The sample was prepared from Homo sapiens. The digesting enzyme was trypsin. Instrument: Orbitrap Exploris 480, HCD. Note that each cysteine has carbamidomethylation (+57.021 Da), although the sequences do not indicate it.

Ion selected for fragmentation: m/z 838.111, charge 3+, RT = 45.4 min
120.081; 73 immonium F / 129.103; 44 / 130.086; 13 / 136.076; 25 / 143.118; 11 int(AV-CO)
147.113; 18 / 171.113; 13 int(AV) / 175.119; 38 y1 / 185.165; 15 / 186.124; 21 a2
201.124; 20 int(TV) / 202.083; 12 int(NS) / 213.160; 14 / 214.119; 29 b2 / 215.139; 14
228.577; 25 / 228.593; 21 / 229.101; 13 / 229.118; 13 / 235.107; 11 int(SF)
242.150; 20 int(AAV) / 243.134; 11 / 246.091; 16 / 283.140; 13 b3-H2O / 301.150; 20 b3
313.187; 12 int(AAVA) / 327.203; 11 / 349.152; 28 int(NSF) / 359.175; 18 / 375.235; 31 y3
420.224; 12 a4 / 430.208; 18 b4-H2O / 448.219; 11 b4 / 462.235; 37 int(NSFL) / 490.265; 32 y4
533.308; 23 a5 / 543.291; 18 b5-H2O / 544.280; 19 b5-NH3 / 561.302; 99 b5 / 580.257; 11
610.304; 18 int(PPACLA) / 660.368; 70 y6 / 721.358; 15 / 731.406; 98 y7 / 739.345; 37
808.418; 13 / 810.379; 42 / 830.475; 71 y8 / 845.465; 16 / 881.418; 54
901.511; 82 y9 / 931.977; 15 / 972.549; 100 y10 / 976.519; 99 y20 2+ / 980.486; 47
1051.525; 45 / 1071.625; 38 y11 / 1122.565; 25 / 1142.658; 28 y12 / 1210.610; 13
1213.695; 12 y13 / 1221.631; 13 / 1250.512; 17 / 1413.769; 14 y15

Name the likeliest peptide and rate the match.
VNSFLPPACLAEAAVAAVAVADTVR
Match confidence: high, 99%
Other contenders: n/a

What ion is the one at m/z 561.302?
It is b5 at m/z 561.302: the first 5 residues (VNSFL), charge 1+.

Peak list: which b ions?
b2, b3, b4 and b5.